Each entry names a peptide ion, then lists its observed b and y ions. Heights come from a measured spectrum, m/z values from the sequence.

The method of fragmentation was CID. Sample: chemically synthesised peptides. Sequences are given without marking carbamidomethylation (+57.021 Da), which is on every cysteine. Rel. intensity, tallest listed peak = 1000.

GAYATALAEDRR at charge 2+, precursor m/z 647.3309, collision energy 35
#1 292.129 120 = b3
#2 331.220 1000 = y2
#3 363.166 80 = b4
#4 380.209 110 = y6^2+
#5 415.728 50 = y7^2+
#6 446.247 250 = y3
#7 464.214 110 = b5
#8 466.251 80 = y8^2+
#9 501.770 140 = y9^2+
#10 535.251 150 = b6
#11 560.275 60 = b11^2+
#12 575.290 130 = y4
#13 583.302 280 = y10^2+
#14 618.820 120 = y11^2+
#15 719.372 200 = b8
#16 759.411 120 = y6
#17 830.448 210 = y7
#18 848.415 180 = b9
#19 931.496 40 = y8
#20 963.442 320 = b10
#21 1002.533 20 = y9
#22 1119.543 230 = b11

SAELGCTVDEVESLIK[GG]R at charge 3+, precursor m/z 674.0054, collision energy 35
#1 288.119 170 = b3
#2 365.732 30 = y5^2+
#3 401.203 150 = b4
#4 417.257 150 = y2
#5 430.253 50 = y6^2+
#6 458.225 70 = b5
#7 479.788 30 = y7^2+
#8 530.341 270 = y3
#9 544.309 80 = y8^2+
#10 601.822 150 = y9^2+
#11 618.255 60 = b6
#12 643.425 180 = y4
#13 651.357 140 = y10^2+
#14 701.880 270 = y11^2+
#15 719.303 40 = b7
#16 730.457 120 = y5
#17 781.896 460 = y12^2+
#18 810.406 1000 = y13^2+
#19 818.371 50 = b8
#20 859.500 110 = y6
#21 866.949 450 = y14^2+
#22 923.449 90 = b16^2+
#23 931.470 350 = y15^2+
#24 933.398 20 = b9
#25 958.568 20 = y7
#26 966.988 20 = y16^2+
#27 1062.441 40 = b10
#28 1087.611 30 = y8
#29 1161.509 30 = b11
#30 1202.638 10 = y9

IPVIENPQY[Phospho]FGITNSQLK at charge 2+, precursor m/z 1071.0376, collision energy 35
#1 310.213 30 = b3
#2 423.297 50 = b4
#3 475.287 50 = y4
#4 552.339 150 = b5
#5 589.330 60 = y5
#6 666.382 300 = b6
#7 689.824 10 = y11^2+
#8 690.378 310 = y6
#9 738.350 110 = y12^2+
#10 763.435 10 = b7
#11 795.372 60 = y13^2+
#12 803.462 50 = y7
#13 859.893 20 = y14^2+
#14 860.484 300 = y8
#15 891.493 60 = b8
#16 916.435 90 = y15^2+
#17 965.969 30 = y16^2+
#18 1007.552 440 = y9
#19 1014.496 230 = y17^2+
#20 1134.523 160 = b9
#21 1250.582 160 = y10
#22 1281.592 130 = b10
#23 1338.613 60 = b11
#24 1378.640 40 = y11
#25 1451.697 170 = b12
#26 1475.693 1000 = y12
#27 1552.745 20 = b13
#28 1589.736 390 = y13
#29 1666.788 20 = b14
#30 1718.779 60 = y14
#31 1831.863 60 = y15
#32 1881.878 10 = b16
#33 1930.931 20 = y16

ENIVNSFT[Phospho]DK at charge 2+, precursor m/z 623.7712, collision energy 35
#1 244.093 240 = b2
#2 262.140 50 = y2
#3 339.131 450 = y5^2+
#4 357.177 180 = b3
#5 396.152 20 = y6^2+
#6 443.154 170 = y3
#7 445.686 40 = y7^2+
#8 456.245 120 = b4
#9 502.228 250 = y8^2+
#10 559.250 50 = y9^2+
#11 570.288 130 = b5
#12 590.222 250 = y4
#13 657.320 30 = b6
#14 677.254 480 = y5
#15 791.297 1000 = y6
#16 804.389 40 = b7
#17 890.366 520 = y7
#18 985.403 20 = b8
#19 1003.450 320 = y8
#20 1100.430 50 = b9

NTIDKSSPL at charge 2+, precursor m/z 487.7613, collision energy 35
#1 216.098 170 = b2
#2 229.155 210 = y2
#3 286.656 10 = b5^2+
#4 316.187 30 = y3
#5 329.182 120 = b3
#6 330.172 50 = b6^2+
#7 373.688 40 = b7^2+
#8 380.216 20 = y7^2+
#9 403.219 20 = y4
#10 422.214 1000 = b8^2+
#11 430.740 650 = y8^2+
#12 444.209 50 = b4
#13 531.314 50 = y5
#14 646.341 370 = y6
#15 659.336 70 = b6
#16 746.368 200 = b7
#17 759.425 490 = y7
#18 843.421 90 = b8
#19 860.472 20 = y8

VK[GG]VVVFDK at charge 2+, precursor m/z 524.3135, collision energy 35
#1 262.140 80 = y2
#2 270.679 260 = b4^2+
#3 342.214 210 = b2
#4 409.208 280 = y3
#5 441.282 190 = b3
#6 451.261 30 = b7^2+
#7 474.779 260 = y7^2+
#8 508.277 240 = y4
#9 540.350 120 = b4
#10 607.345 310 = y5
#11 639.419 180 = b5
#12 706.413 1000 = y6
#13 786.487 100 = b6
#14 901.514 100 = b7
#15 948.551 50 = y7